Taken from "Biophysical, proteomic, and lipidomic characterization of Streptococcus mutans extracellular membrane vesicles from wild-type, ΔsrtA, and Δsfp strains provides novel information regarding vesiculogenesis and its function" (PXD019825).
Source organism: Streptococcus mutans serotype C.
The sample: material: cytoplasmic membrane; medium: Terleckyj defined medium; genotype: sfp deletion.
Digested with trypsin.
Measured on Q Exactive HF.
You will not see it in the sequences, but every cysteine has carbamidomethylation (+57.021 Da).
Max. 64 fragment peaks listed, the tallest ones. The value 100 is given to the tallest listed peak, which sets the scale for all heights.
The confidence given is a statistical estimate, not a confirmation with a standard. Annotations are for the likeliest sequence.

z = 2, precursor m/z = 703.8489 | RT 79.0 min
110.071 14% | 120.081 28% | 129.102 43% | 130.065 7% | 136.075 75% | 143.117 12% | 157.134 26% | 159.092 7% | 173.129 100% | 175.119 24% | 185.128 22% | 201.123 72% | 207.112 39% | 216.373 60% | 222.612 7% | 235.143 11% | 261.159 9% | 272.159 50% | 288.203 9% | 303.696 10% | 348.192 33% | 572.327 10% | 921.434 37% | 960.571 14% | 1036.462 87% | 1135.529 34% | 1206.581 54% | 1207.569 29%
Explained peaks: Imm-H = 110.071, Imm-F = 120.081, internal-IA-CO = 157.134, a2 = 173.129, y1 = 175.119, internal-IA = 185.128, b2 = 201.123, internal-FI = 261.159, b3 = 272.159, y2 = 288.203, y4 = 572.327, y7 = 921.434, y8 = 1036.462, y9 = 1135.529, y10 = 1206.581
Match: SIAVDSMMHFIR [99%]
Elemental formula: C61H99N17O17S2; Calculated monoisotopic mass: 1405.6846 Da; Matched intensity: 62%; Bonds covered: 7 of 11; Source protein: Trk system potassium uptake protein TrkA (trkA, A0AAX1K2F9); Residues: 348-359; Observed mass: 1405.683 Da; Order not shown by the fragments: S1-I2, S6-M8, H9-F10